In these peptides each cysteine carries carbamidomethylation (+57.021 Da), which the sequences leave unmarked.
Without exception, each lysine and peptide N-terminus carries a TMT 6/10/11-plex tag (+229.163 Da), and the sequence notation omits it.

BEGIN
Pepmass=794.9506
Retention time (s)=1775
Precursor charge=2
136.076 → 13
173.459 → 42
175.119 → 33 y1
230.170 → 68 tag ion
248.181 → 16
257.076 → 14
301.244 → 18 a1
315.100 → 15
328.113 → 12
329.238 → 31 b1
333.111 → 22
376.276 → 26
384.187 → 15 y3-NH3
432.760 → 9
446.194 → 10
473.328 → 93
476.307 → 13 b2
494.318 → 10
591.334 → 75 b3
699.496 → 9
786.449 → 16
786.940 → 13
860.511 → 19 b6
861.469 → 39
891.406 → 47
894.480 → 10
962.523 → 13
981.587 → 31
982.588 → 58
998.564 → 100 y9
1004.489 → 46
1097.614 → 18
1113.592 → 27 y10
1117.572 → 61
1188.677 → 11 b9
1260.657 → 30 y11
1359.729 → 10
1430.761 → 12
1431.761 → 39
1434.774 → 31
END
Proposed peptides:
1) VFN(+0.98)GLVLTNPER [0.99]
Modified residues: deamidation on N3
Molecular formula: C69[13C]4H118N17[15N]O21
Monoisotopic mass: 1587.8823 Da
Error: +2.7 ppm
Protein match: Dynein axonemal heavy chain 10 (DNAH10, Q8IVF4)
Protein positions: 2662-2673
Species: Homo sapiens
Order not shown by the fragments: G4-V6, L7-N9, P10-E11

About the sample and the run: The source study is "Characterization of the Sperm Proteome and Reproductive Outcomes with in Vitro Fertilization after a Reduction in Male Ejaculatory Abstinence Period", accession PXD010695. The biological source of the sample is Homo sapiens. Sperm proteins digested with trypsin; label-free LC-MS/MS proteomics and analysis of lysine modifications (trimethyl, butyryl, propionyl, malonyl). Sample details: material: sperm from semen; clinical group: normal. The protease here was trypsin. Setup: Orbitrap Fusion, HCD.